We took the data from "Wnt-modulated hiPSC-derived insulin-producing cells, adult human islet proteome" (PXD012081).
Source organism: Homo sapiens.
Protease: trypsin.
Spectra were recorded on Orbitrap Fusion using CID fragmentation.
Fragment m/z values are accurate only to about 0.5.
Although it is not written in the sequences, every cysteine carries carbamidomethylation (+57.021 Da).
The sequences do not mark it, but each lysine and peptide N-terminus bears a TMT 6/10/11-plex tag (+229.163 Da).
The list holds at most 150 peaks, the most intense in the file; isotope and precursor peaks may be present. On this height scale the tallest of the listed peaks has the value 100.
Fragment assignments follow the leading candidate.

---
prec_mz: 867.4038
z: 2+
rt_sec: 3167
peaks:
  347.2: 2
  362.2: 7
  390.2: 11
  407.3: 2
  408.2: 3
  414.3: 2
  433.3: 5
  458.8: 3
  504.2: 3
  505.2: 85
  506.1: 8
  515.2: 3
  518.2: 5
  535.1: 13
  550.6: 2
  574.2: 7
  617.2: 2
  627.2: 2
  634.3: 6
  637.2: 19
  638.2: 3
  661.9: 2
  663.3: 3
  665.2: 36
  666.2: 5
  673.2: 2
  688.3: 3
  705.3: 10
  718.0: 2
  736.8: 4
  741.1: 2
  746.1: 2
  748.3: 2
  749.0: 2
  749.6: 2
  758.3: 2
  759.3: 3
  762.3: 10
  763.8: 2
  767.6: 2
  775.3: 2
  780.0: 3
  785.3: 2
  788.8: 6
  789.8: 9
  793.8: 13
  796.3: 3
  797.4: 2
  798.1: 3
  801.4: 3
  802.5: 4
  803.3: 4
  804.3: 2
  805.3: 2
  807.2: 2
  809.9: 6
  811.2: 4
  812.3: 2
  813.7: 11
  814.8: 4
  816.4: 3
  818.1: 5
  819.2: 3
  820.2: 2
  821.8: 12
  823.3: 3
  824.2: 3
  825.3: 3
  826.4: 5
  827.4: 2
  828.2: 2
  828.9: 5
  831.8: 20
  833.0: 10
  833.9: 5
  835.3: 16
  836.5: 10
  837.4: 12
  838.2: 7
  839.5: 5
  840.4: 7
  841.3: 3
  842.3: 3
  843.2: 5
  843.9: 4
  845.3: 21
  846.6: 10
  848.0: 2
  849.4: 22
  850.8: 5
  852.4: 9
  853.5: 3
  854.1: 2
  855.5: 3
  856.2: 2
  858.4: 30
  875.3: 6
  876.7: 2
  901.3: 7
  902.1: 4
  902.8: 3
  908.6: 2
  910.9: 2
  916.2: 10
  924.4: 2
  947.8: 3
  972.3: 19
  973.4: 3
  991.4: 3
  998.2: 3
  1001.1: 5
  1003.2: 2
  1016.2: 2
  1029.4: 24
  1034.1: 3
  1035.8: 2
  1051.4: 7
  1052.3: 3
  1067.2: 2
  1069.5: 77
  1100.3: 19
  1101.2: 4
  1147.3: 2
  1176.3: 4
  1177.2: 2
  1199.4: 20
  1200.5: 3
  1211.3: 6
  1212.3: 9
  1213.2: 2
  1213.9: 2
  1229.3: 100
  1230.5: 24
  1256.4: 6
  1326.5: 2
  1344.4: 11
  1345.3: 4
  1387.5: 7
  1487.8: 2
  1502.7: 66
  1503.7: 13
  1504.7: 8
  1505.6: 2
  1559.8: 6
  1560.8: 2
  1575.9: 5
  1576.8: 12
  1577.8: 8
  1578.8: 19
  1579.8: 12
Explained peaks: a1+ at 362.2, b1+ at 390.2, b2+ at 505.2, b2+ iso1 at 506.1, y5+ at 535.1, y6+ at 634.3, a3+ at 637.2, b3+ at 665.2, b3+ iso1 at 666.2, y7+ at 705.3, b4+ at 762.3, y9+ at 875.3, b6+ at 916.2, y10+ at 972.3, y10+ iso1 at 973.4, b7+ at 1029.4, y11-H2O+ at 1051.4, y11-H2O+ iso1 at 1052.3, y11+ at 1069.5, b8+ at 1100.3, b8+ iso1 at 1101.2, b9+ at 1199.4, b9+ iso1 at 1200.5, y12+ at 1229.3, y12+ iso1 at 1230.5, b10+ at 1256.4, y13-H2O+ at 1326.5, y13+ at 1344.4, y13+ iso1 at 1345.3, b11+ at 1387.5, b12+ at 1502.7, b12+ iso1 at 1503.7
Top candidate: CDCPPGLAVGMDGR
ID confidence: 0.99
Other possibilities: n/a
Chemical formula: C67[13C]4H117N20[15N]O23S3; Error: +1.9 ppm; Intensity explained: 52%; Bonds covered: 12 of 13; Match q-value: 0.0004; Protein's organism: Homo sapiens; Precursor neutral mass: 1732.793 Da